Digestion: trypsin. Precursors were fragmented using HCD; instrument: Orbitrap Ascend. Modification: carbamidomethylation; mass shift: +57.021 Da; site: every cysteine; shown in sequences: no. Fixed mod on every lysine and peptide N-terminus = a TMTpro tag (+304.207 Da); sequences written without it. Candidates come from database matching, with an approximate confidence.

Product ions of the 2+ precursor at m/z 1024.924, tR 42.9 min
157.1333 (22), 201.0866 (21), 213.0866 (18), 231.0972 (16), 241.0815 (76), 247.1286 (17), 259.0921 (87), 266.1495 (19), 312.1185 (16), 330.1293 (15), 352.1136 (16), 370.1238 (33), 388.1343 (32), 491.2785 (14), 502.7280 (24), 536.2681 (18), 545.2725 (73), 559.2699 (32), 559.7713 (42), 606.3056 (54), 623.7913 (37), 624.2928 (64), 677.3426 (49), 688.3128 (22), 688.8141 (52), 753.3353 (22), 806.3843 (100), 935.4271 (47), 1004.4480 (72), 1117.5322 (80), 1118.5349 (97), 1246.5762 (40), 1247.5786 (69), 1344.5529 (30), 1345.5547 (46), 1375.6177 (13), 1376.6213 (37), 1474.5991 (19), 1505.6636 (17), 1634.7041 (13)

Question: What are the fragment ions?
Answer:
* 247.1286 = y2
* 491.2785 = b2
* 606.3056 = b3
* 677.3426 = b4
* 806.3843 = b5
* 935.4271 = b6
* 1344.5529 = b9
* 1345.5547 = y12-98
* 1004.4480 = b7-98
* 1117.5322 = b8-98
* 1246.5762 = b9-98
* 1375.6177 = b10-98
* 312.1185 = internal AEE-18
* 330.1293 = internal AEE
* 370.1238 = internal EEE-18
* 388.1343 = internal EEE
* 1118.5349 = b8-98 iso1

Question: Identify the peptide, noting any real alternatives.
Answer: GEDAEES[Phospho]LEEEEALD (confidence 99%)

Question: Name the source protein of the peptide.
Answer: HCLS1-binding protein 3 (HS1BP3, Q53T59), residues 188 to 202.

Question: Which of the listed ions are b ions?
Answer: b2, b3, b4, b5, b6 and b9.